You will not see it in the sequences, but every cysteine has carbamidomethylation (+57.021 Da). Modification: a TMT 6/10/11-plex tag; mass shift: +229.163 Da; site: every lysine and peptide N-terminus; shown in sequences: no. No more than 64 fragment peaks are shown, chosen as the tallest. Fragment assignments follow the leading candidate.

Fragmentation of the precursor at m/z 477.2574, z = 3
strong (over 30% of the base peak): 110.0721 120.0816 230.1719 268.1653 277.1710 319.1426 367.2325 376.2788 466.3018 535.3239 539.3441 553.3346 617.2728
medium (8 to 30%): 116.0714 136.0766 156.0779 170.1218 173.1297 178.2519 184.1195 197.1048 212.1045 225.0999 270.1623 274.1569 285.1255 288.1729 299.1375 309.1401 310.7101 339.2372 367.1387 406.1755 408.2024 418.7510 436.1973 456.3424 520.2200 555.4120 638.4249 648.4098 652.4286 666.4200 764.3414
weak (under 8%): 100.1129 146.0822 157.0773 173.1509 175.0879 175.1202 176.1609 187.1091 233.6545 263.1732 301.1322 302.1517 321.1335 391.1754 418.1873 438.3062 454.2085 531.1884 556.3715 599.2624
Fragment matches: 319.14 -> y2; 406.18 -> y3; 520.22 -> y4; 617.27 -> y5; 309.14 -> y5++; 764.34 -> y6; 367.23 -> b1; 184.12 -> b1++; 466.30 -> b2; 233.65 -> b2++; 553.33 -> b3; 277.17 -> b3++; 666.42 -> b4; 301.13 -> y2-H2O; 599.26 -> y5-H2O; 535.32 -> b3-H2O; 268.17 -> b3-H2O++; 648.41 -> b4-H2O; 339.24 -> a1; 438.31 -> a2; 638.42 -> a4; 187.11 -> internal-VS; 197.10 -> internal-SH-CO; 212.10 -> internal-PN; 225.10 -> internal-SH; 299.14 -> internal-PNS; 436.20 -> internal-PNSH; 110.07 -> imm. H; 120.08 -> imm. F; 136.08 -> imm. Y; 230.17 -> intact tag
Plausible peptides:
- HVSIFPNSHY - 0.99
PTMs: only the fixed ones | Formula: C64[13C]4H97N16[15N]O17 | Calculated monoisotopic mass: 1428.7353 Da | Error: +10.5 ppm | Explained intensity: 66% | Bonds covered: 8 of 9 | Precursor neutral mass: 1428.750 Da

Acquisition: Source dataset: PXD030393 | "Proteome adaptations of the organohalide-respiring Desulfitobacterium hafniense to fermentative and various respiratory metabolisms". Material from Desulfitobacterium hafniense DCB-2 was analysed. The proteins had been digested by trypsin. The instrument was Orbitrap Fusion Lumos, and the fragmentation method was HCD.